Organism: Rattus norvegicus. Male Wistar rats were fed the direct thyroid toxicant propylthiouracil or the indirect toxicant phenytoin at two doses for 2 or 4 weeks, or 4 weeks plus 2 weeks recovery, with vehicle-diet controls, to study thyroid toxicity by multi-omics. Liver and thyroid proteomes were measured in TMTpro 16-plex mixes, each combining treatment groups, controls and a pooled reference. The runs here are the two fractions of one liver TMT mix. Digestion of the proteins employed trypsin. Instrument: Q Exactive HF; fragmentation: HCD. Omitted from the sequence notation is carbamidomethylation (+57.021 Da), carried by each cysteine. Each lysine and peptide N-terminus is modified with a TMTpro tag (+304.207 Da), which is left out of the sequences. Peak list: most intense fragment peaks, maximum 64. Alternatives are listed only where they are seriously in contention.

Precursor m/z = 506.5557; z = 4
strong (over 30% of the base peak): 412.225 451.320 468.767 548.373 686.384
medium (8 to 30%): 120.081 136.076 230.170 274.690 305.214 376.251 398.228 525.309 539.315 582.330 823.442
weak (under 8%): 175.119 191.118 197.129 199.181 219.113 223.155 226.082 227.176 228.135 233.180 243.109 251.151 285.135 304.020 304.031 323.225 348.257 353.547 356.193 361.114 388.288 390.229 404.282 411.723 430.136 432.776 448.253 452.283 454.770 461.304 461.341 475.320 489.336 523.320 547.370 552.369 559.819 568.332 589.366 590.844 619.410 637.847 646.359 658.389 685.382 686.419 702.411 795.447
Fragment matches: [(451.320, "y1 +K"), (548.373, "y2 +P"), (274.690, "y2++"), (619.410, "y3 +A"), (376.251, "b1 +A"), (539.315, "b2 +Y"), (686.384, "b3 +F"), (823.442, "b4 +H"), (412.225, "b4++"), (468.767, "b5++ +L"), (525.309, "b6++ +L"), (582.330, "b7++ +N"), (646.359, "b8++ +Q"), (637.847, "b8-NH3++"), (348.257, "a1"), (658.389, "a3"), (795.447, "a4"), (199.181, "int. LL-CO"), (223.155, "int. HL-CO"), (227.176, "int. LL"), (228.135, "int. LN"), (243.109, "int. NQ"), (251.151, "int. HL"), (285.135, "int. FH"), (356.193, "int. LNQ"), (120.081, "immonium F"), (136.076, "immonium Y"), (305.214, "whole tag")]
Top hit: AYFHLLNQIAPK 0.99
Mods: only the fixed ones
Elemental formula: C84[13C]14H153N19[15N]4O22
Precursor mass error: +1.2 ppm
Share of listed intensity explained: 80%
Backbone bonds with an ion: 11 of 11
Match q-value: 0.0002
Precursor neutral mass: 2022.194 Da
Residues the ladder does not order: none